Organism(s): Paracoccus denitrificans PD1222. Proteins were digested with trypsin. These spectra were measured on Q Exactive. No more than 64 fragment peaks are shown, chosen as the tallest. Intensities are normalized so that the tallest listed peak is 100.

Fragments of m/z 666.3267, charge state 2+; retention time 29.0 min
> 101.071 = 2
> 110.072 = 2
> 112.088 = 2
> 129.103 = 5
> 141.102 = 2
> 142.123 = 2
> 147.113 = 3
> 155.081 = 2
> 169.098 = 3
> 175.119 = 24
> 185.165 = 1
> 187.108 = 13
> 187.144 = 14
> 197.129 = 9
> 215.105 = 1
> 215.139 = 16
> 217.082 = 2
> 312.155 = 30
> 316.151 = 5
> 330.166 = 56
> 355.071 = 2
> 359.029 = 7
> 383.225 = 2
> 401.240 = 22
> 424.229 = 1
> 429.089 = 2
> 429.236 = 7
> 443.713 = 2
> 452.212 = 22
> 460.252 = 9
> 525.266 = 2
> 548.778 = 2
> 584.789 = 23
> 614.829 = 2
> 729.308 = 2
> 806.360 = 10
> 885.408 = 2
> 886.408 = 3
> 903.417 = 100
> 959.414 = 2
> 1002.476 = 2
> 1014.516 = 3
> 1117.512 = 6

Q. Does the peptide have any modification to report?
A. No, there is none to report.

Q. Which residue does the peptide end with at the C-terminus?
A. R, that is, arginine.

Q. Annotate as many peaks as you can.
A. Imm-R-NH3 at 112.088; int PG at 155.081; y(1) at 175.119; int DV-CO at 187.108; a(2) at 187.144; b(2)-H2O at 197.129; int DV at 215.105; b(2) at 215.139; int TD at 217.082; b(3)-H2O at 312.155; int TDV at 316.151; b(3) at 330.166; a(4) at 401.240; b(4) at 429.236; y(9)++ at 452.212; y(4) at 460.252; y(8) at 806.360; y(9)-H2O at 885.408; y(9) at 903.417; y(11) at 1117.512

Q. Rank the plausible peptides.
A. LTDVPGSSDAVDR
Confidence: high, 99%

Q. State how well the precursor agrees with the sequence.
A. The error is +1.8 ppm relative to the theoretical m/z of 666.3255.